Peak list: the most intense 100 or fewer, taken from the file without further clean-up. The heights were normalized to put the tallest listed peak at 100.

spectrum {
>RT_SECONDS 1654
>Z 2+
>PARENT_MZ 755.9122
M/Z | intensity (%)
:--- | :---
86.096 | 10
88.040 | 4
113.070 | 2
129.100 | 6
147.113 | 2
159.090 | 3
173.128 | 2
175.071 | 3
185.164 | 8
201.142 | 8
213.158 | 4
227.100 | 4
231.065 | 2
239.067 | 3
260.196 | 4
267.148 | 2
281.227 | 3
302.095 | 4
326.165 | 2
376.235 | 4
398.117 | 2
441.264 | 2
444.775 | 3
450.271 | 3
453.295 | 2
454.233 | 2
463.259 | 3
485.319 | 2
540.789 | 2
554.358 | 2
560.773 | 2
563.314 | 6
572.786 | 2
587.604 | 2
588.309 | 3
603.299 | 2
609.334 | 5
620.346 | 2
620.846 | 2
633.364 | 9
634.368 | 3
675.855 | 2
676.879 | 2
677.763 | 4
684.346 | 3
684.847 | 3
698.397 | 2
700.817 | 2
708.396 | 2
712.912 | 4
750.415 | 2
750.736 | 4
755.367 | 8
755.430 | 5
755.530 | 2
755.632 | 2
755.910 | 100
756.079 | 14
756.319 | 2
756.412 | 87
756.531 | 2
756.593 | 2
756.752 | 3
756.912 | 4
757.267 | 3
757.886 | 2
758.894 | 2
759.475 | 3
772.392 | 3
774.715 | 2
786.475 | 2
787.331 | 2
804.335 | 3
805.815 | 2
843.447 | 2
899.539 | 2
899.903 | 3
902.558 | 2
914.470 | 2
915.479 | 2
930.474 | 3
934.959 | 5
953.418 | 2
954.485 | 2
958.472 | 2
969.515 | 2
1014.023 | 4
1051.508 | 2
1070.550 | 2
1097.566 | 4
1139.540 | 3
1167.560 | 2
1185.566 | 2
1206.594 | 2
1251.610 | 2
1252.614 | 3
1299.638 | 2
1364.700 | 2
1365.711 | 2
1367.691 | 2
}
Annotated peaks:
147.113 y1 +K
260.196 y2 +L
1070.550 y9
1185.566 y10 +D
213.158 b2 +LV
441.264 b4 +LD
554.358 b5 +L
1051.508 b9
1251.610 b11 +SL
1364.700 b12 +L
129.100 y1-H2O
1167.560 y10-H2O
185.164 a2
755.910 precursor++
86.096 immonium L/I
88.040 immonium D
756.412 precursor++ isotope
1365.711 b12 isotope
Assignment: LVLDLSC[+57.0215]EVSLLK with a sodium ion in place of a proton (+21.982 Da) (unlocalised)
Chance of being right: 50%
Close rivals: none

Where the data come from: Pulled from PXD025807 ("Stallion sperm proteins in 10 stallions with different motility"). Species: Equus caballus. The sample: material: spermatozoa; method: reversed-phase UHPLC, positive ESI, Q-TOF, auto MS/MS, label-free. Digest: trypsin. Fragmentation technique: CID.